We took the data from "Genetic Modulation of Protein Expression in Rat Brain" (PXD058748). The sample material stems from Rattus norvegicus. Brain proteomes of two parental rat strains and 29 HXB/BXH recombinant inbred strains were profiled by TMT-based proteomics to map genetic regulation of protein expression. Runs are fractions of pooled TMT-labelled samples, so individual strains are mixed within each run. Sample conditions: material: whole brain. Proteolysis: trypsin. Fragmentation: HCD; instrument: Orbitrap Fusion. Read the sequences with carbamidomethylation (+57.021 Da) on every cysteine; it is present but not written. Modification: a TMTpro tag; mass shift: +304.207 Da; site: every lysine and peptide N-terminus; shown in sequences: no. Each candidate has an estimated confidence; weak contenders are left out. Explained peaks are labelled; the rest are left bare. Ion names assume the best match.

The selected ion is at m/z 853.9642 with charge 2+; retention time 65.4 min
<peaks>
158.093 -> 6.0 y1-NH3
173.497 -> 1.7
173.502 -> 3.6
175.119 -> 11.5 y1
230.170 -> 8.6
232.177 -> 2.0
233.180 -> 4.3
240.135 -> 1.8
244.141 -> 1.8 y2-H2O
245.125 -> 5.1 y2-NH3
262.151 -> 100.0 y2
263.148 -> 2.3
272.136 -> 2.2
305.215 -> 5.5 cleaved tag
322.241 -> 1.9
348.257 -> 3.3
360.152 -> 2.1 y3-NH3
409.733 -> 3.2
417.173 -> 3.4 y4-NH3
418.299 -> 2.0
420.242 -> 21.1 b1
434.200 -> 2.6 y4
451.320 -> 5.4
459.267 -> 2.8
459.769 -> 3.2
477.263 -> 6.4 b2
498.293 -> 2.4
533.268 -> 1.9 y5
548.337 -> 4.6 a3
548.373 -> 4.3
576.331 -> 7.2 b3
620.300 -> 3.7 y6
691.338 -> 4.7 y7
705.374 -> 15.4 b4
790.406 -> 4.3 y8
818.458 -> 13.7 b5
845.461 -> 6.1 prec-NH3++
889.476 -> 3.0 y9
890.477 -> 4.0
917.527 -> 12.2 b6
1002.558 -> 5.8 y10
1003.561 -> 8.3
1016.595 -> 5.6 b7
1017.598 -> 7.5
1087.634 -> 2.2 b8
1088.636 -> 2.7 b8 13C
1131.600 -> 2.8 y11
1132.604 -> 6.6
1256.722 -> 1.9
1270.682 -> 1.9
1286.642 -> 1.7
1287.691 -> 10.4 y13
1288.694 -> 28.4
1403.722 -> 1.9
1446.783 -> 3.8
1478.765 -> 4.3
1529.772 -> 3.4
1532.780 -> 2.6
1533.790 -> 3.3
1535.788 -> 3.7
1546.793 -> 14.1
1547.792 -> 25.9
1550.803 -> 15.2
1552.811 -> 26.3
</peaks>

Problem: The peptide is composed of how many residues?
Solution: 14 residues.

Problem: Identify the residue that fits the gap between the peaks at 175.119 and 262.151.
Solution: The difference is 87.032, which corresponds to serine (S), residue mass 87.032.

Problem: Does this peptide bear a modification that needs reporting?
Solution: No, none.

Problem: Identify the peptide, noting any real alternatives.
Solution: DGVELVVASVGDSR 99%